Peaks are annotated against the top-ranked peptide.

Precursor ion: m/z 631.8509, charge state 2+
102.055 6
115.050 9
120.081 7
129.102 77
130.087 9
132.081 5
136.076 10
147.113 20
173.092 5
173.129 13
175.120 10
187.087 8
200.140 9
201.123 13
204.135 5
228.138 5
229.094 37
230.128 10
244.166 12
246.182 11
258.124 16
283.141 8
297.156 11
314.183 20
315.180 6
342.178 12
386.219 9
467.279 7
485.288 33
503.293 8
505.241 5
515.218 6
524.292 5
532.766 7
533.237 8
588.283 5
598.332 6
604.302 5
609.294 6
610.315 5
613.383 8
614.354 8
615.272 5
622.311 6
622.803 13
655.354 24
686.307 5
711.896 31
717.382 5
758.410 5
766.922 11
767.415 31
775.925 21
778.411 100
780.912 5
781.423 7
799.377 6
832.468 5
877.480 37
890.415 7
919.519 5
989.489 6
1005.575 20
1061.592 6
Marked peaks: 778.411 is y7 | 129.102 is y1-H2O | 877.480 is y8 | 485.288 is b4 | 767.415 is b7 | 1005.575 is y9 | 147.113 is y1 | 258.124 is b2 | 246.182 is y2 | 136.076 is immonium Y | 230.128 is a2 | 130.087 is y1-NH3 | 386.219 is b3 | 533.237 is internal PANSY | 283.141 is internal PAN | 503.293 is y9²⁺ | 467.279 is b4-H2O | 610.315 is y5
What it could be: {"AWKVPANSYVK": "confident, 99%"}
PTMs: none
Formula: C60H91N15O15
Calculated monoisotopic mass: 1261.6819 Da
Precursor error: +4.2 ppm
Backbone bonds with an ion: 7 of 10
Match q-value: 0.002
Protein's organism: Methanococcus maripaludis

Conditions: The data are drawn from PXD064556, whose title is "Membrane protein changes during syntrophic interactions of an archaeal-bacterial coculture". The study's record names Nitratidesulfovibrio vulgaris str. Hildenborough and Methanococcus maripaludis S2. Conditions of this sample: treatment: monoculture; material: whole cells; medium: CCMA medium, anaerobic, 37 °C; time: stationary phase. Proteins were subjected to digestion with trypsin. Peptides were fragmented with HCD and the spectra were recorded on Orbitrap Exploris 480.